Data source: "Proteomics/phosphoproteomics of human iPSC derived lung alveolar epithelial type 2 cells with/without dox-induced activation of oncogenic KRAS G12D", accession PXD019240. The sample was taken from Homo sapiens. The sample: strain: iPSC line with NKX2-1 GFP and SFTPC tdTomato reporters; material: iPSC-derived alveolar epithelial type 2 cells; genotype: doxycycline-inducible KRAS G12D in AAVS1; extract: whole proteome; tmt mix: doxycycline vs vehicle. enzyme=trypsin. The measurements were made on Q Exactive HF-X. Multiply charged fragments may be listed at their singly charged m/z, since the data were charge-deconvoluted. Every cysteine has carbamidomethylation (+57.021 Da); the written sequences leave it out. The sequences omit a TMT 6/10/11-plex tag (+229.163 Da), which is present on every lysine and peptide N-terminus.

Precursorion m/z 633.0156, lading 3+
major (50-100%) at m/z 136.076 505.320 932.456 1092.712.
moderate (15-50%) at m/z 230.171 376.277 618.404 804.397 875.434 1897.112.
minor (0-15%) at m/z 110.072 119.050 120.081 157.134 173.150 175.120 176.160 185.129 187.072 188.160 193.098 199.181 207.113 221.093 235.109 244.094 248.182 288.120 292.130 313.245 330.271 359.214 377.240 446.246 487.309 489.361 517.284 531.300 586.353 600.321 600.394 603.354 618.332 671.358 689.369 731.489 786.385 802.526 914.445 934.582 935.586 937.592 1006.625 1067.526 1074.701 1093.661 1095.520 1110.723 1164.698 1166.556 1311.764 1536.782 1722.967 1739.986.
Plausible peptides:
1. ESATADAGYAILEK | 0.99
Calculated mass: 1896.0246 Da
Explained intensity: 74%
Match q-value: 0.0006
Source protein: RNA-binding protein 10 (RBM10, P98175)
Organism: Homo sapiens
Peak labels:
136.076: Imm-Y
157.134: internal AI-CO
185.129: internal AI
187.072: internal AD
193.098: internal GY-CO
207.113: internal YA-CO
221.093: internal GY
230.171: whole tag
235.109: internal YA
244.094: internal DAG
288.120: internal TAD
292.130: internal AGY
359.214: b1
376.277: y1
446.246: b2
487.309: y2-H2O
505.320: y2
517.284: b3
600.321: b4-H2O
600.394: y3-H2O
618.332: b4
618.404: y3
671.358: b5-H2O
689.369: b5
731.489: y4
786.385: b6-H2O
802.526: y5
804.397: b6
875.434: b7
914.445: b8-H2O
932.456: b8
1067.526: a9
1095.520: b9
1166.556: b10